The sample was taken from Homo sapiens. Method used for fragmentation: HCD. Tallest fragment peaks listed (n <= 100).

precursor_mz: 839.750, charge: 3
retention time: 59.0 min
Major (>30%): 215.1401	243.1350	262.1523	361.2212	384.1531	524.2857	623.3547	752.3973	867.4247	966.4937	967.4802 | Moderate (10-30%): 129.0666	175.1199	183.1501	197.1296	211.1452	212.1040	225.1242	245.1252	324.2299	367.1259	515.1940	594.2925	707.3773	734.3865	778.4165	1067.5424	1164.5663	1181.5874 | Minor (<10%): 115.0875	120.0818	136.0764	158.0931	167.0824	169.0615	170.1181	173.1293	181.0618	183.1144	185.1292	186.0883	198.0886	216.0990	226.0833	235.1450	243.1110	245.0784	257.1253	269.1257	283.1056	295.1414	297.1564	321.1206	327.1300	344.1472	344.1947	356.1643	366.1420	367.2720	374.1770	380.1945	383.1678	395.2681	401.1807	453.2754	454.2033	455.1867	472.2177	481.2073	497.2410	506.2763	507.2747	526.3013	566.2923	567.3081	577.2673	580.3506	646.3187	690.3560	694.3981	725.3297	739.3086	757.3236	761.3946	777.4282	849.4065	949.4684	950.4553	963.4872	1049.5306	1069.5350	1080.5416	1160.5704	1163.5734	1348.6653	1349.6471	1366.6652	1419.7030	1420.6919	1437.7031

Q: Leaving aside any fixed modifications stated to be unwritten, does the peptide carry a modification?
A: No.

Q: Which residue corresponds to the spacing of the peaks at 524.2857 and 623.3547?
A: The gap equals 99.0690 and corresponds to valine (V), which has a residue mass of 99.0684.

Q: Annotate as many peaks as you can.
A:
129.0666  int(AG)
136.0764  imm. Y
158.0931  y1-NH3
175.1199  y1
183.1501  int(PL-CO)
185.1292  int(LA)
186.0883  int(GQ)
198.0886  int(NT-H2O)
211.1452  int(PL)
212.1040  int(PN)
215.1401  a2
216.0990  int(NT)
225.1242  b2-H2O
243.1110  int(QN)
243.1350  b2
245.0784  int(DE)
245.1252  y2-NH3
257.1253  int(AGQ)
262.1523  y2
269.1257  int(PNG)
324.2299  int(PLL)
344.1472  int(VDE)
344.1947  y3-NH3
356.1643  b3-H2O
361.2212  y3
374.1770  b3
384.1531  int(PNGD)
395.2681  int(PLLA)
401.1807  int(GQNT)
481.2073  int(PNGDP)
506.2763  y4-H2O
524.2857  y4
580.3506  int(PLLAGQ)
594.2925  int(PNGDPL)
623.3547  y5
646.3187  y11-H2O++
734.3865  y6-H2O
739.3086  b7-H2O
752.3973  y6
757.3236  b7
849.4065  y7-H2O
867.4247  y7
949.4684  y8-NH3
966.4937  y8
1049.5306  y9-H2O
1067.5424  y9
1080.5416  b10
1163.5734  y10-H2O
1164.5663  y10-NH3
1181.5874  y10
1348.6653  y12-H2O
1349.6471  y12-NH3
1366.6652  y12
1419.7030  y13-H2O
1437.7031  y13

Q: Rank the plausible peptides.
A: EIMPNGDPLLAGQNTVDEVYVSR, high

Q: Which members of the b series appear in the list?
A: b2, b3, b7 and b10.